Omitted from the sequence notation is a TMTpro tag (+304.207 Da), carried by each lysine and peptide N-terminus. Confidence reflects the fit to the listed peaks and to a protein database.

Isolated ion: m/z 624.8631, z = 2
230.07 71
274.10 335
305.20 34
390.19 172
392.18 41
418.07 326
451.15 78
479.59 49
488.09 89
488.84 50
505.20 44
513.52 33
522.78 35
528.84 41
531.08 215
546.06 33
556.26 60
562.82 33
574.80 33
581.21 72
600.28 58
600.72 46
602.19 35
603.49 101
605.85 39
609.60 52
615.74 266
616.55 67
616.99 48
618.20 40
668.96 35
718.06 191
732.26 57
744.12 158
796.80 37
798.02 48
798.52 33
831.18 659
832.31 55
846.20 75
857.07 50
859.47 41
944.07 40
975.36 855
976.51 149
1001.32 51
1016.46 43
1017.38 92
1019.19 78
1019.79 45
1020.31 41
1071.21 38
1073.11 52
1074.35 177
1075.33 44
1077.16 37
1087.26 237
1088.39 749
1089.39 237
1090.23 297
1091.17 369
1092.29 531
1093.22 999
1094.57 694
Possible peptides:
#1 ILSNNEVR, probability 98%
Modifications: only the fixed ones | Elemental formula: C47[13C]7H94N14[15N]2O17 | Mass error: -3.4 ppm | Bond coverage: 7 of 7 | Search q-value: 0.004
Fragment assignments:
y2 274.10
a1 390.19
b1 418.07
b2 531.08
b3-H2O 600.28
precursor-H2O^2 615.74
b3 618.20
y6 718.06
b4 732.26
y7 831.18
y7 13C 832.31
b5 846.20
b6 975.36
b6 13C 976.51
b7 1074.35
b7 13C 1075.33

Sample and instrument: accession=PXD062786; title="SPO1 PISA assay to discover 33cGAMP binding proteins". The sample under study is from Bacillus phage SPO1. The study asks which proteins in Bacillus phage SPO1-infected cell lysate bind the bacterial immune signal 3′3′-cGAMP, as part of discovering the anti-CBASS protein Acb4. Lysates were incubated with buffer, 3′3′-cGAMP or 3′3′-cGG, heated across a temperature gradient, and the soluble proteins were compared by TMT-multiplexed proteome integral solubility alteration (PISA) proteomics. Recorded for this sample: material: phage-infected cell lysate; extract: soluble protein after heat treatment (PISA); multiplexed conditions: buffer control, 3′3′-cGAMP 200 µM, 3′3′-cGG 200 µM; heat gradient 48–58 °C. Proteolytic enzyme: trypsin. The peptide ions were fragmented by CID; the mass spectrometer was Orbitrap Eclipse. Low-resolution MS/MS; allow 0.5 m/z on fragment masses.